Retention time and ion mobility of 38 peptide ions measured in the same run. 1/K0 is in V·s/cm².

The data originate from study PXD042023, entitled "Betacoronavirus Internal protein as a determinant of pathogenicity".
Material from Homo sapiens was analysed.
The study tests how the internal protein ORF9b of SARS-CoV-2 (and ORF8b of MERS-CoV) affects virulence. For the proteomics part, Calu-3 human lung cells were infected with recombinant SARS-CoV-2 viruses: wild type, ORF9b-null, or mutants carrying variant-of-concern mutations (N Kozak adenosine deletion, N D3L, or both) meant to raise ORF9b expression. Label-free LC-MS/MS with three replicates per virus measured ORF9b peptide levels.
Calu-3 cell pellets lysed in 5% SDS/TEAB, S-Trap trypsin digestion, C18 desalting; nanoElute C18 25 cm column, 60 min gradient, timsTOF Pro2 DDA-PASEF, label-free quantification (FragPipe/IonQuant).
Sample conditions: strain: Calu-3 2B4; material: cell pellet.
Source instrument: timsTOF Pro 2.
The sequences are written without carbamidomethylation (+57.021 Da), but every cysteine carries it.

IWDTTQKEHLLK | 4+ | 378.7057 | 22.8 min | 0.736
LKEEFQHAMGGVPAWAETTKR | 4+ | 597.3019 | 31.2 min | 0.928
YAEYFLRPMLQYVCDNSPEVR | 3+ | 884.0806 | 48.8 min | 0.980
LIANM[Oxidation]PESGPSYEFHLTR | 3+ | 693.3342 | 34.9 min | 0.916
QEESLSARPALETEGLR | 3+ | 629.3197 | 29.0 min | 0.886
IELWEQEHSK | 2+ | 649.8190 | 23.1 min | 0.945
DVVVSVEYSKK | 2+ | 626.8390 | 21.8 min | 0.946
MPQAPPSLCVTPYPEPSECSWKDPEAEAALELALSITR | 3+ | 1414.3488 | 55.1 min | 1.292
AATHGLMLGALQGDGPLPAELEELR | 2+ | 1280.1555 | 48.8 min | 1.355
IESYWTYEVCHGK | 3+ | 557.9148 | 30.8 min | 0.847
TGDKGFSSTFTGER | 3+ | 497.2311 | 20.4 min | 0.763
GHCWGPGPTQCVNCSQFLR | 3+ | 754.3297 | 33.2 min | 0.898
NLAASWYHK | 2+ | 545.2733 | 21.2 min | 0.867
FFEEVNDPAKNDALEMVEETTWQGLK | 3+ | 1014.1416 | 50.3 min | 1.068
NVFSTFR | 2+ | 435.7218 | 29.4 min | 0.781
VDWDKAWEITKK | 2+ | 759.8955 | 33.0 min | 1.078
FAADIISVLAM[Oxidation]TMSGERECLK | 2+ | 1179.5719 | 49.4 min | 1.417
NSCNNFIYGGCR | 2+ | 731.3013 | 24.0 min | 0.968
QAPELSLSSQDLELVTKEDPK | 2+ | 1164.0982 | 41.4 min | 1.356
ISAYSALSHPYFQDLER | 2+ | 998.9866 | 40.3 min | 1.251
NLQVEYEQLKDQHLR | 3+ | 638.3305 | 29.3 min | 0.901
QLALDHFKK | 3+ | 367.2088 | 16.8 min | 0.701
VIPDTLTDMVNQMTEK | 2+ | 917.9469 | 47.7 min | 1.138
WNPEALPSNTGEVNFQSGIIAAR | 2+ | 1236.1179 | 44.9 min | 1.291
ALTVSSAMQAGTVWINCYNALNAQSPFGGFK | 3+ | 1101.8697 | 54.4 min | 1.133
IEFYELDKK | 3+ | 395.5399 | 28.5 min | 0.712
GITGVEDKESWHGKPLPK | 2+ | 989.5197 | 21.1 min | 1.168
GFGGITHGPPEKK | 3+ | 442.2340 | 13.2 min | 0.736
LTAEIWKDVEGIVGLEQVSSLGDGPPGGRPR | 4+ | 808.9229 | 51.5 min | 1.013
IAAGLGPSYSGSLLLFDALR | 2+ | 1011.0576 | 53.5 min | 1.210
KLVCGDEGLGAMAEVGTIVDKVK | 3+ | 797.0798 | 43.2 min | 1.108
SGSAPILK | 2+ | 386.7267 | 14.2 min | 0.731
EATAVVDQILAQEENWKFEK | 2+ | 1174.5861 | 47.2 min | 1.284
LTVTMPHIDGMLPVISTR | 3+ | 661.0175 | 48.4 min | 0.863
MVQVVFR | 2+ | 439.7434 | 29.8 min | 0.761
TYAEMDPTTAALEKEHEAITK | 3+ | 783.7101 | 32.8 min | 0.986
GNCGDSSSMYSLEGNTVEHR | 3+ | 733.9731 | 25.3 min | 0.954
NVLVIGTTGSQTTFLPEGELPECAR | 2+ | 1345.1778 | 47.1 min | 1.342